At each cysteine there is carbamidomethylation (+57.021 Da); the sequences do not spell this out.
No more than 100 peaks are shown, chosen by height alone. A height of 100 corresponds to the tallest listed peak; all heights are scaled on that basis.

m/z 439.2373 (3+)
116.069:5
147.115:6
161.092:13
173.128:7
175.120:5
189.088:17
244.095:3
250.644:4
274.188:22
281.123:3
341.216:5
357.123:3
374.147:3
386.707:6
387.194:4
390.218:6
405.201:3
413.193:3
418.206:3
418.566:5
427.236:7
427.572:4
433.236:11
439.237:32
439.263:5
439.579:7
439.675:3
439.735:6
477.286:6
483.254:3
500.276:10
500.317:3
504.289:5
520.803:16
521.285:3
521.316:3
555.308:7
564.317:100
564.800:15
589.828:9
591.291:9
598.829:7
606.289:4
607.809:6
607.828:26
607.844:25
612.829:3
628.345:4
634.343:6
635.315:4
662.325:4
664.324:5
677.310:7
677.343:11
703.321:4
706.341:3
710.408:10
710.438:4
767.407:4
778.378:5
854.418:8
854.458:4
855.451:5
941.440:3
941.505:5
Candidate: TSSSSRPLPEVR
Probability: 0.99
Mods: none | Chemical formula: C54H94N18O20 | Calculated mass: 1314.6892 Da | Matched intensity: 53% | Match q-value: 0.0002 | Species: Homo sapiens | Observed mass: 1314.690 Da
Annotated peaks: y10 2+ (564.317) | precursor 3+ (439.237) | y11 2+ (607.828) | y2 (274.188) | b2 (189.088) | y9 2+ (520.803) | a2 (161.092) | precursor-H2O 3+ (433.236) | y4 (500.276) | y6 (710.408) | y10-H2O 2+ (555.308) | y11-H2O 2+ (598.829) | y8 2+ (477.286) | y1 (175.120) | b6 (606.289) | y4 2+ (250.644) | int SSSR (418.206) | y4-NH3 (483.254)

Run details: This sample is of Homo sapiens origin. Deep proteome profiling of a human induced pluripotent stem cell line by single-shot LC-MS/MS on a two-meter monolithic silica C18 capillary column without prefractionation. there are no experimental groups. Conditions of this sample: strain: 414C2 induced pluripotent stem cell line; material: cells. Protease: trypsin. Mass spectrometer used: TripleTOF 5600.